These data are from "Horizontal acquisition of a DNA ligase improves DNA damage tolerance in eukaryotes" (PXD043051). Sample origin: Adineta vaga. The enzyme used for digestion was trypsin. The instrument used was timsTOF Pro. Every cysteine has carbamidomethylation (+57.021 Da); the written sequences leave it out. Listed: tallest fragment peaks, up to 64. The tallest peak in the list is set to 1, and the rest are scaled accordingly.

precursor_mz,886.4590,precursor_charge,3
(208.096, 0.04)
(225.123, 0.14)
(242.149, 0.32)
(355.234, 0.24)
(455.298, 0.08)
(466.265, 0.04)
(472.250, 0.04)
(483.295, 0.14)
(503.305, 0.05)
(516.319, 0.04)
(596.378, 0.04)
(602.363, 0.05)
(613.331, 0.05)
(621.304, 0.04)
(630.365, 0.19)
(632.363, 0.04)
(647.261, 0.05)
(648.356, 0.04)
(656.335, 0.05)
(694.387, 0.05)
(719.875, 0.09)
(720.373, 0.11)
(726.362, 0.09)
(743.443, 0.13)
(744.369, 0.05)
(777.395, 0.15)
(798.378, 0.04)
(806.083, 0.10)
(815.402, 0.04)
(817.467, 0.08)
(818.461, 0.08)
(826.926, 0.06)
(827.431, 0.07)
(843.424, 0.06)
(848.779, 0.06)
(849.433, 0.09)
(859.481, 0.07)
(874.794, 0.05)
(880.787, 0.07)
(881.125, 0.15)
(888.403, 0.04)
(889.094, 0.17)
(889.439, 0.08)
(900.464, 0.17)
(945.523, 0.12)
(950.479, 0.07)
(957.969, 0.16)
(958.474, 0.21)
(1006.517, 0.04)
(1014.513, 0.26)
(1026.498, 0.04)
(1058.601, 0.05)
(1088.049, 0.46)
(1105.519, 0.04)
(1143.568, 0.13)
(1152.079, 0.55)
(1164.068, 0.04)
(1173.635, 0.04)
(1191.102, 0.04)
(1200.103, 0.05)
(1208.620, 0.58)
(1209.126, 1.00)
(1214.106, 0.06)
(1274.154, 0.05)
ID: IQIQFLDFVDQHDLQGIMDILR
How sure: 99%
Modifications: none; Chemical formula: C120H189N31O35S; Monoisotopic mass: 2656.3683 Da; Precursor error: -4.9 ppm; Matched intensity: 78%; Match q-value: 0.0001; Measured neutral mass: 2656.355 Da; Stretches of unproven order: I1-Q2, Q11-H12, G16-M18, D19-R22
Ion assignments: 225.123 [b2-NH3]; 242.149 [b2]; 355.234 [b3]; 455.298 [a4]; 466.265 [b4-NH3]; 483.295 [b4]; 516.319 [y4]; 602.363 [a5]; 613.331 [b5-NH3]; 630.365 [b5]; 719.875 [y12^2]; 720.373 [y12^2 iso1]; 743.443 [b6]; 777.395 [y13^2]; 806.083 [y20^3]; 817.467 [y7]; 826.926 [y14^2]; 827.431 [y14^2 iso1]; 880.787 [precursor-NH3^3]; 881.125 [precursor-NH3^3 iso1]; 900.464 [y15^2]; 945.523 [y8]; 957.969 [y16^2]; 958.474 [y16^2 iso1]; 1014.513 [y17^2]; 1058.601 [y9]; 1088.049 [y18^2]; 1143.568 [y19-NH3^2]; 1152.079 [y19^2]; 1173.635 [y10]; 1200.103 [y20-NH3^2]; 1208.620 [y20^2]; 1209.126 [y20^2 iso1]